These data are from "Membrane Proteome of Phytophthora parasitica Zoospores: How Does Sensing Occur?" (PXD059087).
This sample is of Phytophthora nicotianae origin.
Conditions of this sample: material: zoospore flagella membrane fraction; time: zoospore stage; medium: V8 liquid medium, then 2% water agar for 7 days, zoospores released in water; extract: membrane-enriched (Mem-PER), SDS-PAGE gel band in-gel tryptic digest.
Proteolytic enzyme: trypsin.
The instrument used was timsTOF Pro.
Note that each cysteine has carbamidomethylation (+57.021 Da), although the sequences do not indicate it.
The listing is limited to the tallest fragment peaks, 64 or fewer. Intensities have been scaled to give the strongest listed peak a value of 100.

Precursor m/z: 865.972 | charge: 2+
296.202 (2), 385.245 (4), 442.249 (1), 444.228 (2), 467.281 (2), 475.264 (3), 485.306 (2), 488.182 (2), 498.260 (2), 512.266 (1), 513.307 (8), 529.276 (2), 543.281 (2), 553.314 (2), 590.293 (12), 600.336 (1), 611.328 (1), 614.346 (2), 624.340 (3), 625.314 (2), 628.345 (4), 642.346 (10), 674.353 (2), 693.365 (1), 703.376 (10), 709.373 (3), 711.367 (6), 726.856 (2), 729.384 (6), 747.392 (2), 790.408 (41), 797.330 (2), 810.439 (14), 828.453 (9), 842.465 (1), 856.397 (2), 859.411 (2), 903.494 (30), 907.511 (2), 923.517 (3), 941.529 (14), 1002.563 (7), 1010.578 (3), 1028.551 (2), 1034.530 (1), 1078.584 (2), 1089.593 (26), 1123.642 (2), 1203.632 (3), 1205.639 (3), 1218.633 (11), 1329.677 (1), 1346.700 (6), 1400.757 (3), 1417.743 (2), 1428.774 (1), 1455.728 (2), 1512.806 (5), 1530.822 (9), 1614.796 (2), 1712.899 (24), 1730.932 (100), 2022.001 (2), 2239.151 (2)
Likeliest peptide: VTLAQESVISLDTAQR
Certainty: 0.99
Molecular formula: C73H127N21O27
Calculated mass: 1729.9210 Da
Share of listed intensity explained: 80%
Cleavages seen: 12 of 15
Order not shown by the fragments: V1-T2, T13-A14, Q15-R16
Ions assigned: b3-H2O 296.202, b4 385.245, y4 475.264, b5 513.307, y5 590.293, b6-H2O 624.340, b6-NH3 625.314, b6 642.346, y6 703.376, y13²⁺ 709.373, b7-H2O 711.367, b7 729.384, y7 790.408, b8-H2O 810.439, b8 828.453, y8 903.494, b9-H2O 923.517, b9 941.529, y9 1002.563, y10 1089.593, b11-H2O 1123.642, y11 1218.633, y12-NH3 1329.677, y12 1346.700, y13 1417.743, b14 1428.774, y14-H2O 1512.806, y14 1530.822, prec 1730.932